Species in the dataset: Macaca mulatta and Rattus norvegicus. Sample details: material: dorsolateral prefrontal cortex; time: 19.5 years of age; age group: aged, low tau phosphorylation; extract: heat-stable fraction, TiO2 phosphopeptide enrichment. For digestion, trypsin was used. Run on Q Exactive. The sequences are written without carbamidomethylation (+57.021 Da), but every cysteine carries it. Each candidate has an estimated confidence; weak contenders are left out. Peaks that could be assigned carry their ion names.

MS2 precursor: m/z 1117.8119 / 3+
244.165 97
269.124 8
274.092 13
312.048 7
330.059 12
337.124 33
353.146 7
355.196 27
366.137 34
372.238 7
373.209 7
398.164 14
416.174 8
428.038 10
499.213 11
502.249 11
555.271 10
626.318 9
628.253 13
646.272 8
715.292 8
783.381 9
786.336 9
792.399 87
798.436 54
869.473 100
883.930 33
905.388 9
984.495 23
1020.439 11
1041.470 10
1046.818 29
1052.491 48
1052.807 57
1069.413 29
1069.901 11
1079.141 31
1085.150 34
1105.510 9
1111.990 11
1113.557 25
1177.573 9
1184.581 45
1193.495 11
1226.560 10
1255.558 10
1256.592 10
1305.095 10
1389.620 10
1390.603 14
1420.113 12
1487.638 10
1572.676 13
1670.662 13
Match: none found